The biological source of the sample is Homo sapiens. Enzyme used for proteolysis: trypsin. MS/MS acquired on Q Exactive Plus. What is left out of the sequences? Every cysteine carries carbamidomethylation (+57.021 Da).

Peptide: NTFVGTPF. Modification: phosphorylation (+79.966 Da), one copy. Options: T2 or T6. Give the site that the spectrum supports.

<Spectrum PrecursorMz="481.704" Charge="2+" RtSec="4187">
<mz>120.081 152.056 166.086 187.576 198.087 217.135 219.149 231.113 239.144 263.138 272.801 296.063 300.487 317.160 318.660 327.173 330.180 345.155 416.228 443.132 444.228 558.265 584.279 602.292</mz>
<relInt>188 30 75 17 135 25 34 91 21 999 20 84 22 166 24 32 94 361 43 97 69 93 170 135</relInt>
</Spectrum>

The modification is located at T2, i.e. NT(+79.97)FVGTPF. Localization to T2 is in line with b2 at 296.063 and b3 at 443.132; localization to T6 is not.

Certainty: 99%
Interpreted peaks: 120.081 (Imm-F); 166.086 (y1); 198.087 (b2-H3PO4); 263.138 (y2); 296.063 (b2); 345.155 (b3-H3PO4); 443.132 (b3); 444.228 (b4-H3PO4); 602.292 (b6-H3PO4)